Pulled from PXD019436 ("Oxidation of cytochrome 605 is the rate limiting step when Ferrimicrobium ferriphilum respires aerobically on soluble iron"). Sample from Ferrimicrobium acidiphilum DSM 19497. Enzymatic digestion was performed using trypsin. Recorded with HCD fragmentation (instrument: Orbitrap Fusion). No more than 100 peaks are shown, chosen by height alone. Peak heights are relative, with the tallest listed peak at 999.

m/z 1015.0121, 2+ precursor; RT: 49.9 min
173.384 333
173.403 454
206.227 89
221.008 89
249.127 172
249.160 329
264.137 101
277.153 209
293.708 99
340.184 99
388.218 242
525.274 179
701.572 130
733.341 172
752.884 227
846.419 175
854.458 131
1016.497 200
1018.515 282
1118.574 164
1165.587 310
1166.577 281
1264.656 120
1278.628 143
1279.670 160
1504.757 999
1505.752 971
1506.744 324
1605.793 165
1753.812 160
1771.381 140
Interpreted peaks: y4 (388.218) | y7 +EN[Deamidated]T (733.341) | y8 +I (846.419) | y10 +TA (1018.515) | y11 +F (1165.587) | y14 +PEI (1504.757) | y14++ (752.884) | y15 +T (1605.793) | b2 +YL (277.153) | b4 +FT (525.274) | a2 (249.160) | int FT (249.127) | y14 13C (1505.752) | y14 13C2 (1506.744)
ID: YLFTPEIFTAIEN[Deamidated]TPSGK (confidence 85%)
PTMs: deamidation on N13 | Formula: C95H141N19O30 | Monoisotopic mass: 2028.0092 Da | Precursor error: +0.2 ppm | Share of listed intensity explained: 62% | Bond coverage: 8 of 17 | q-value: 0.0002 | Protein match: UTP--glucose-1-phosphate uridylyltransferase (gtaB, A0A0D8FWZ8) | Position in protein: 207-224 | Species: Ferrimicrobium acidiphilum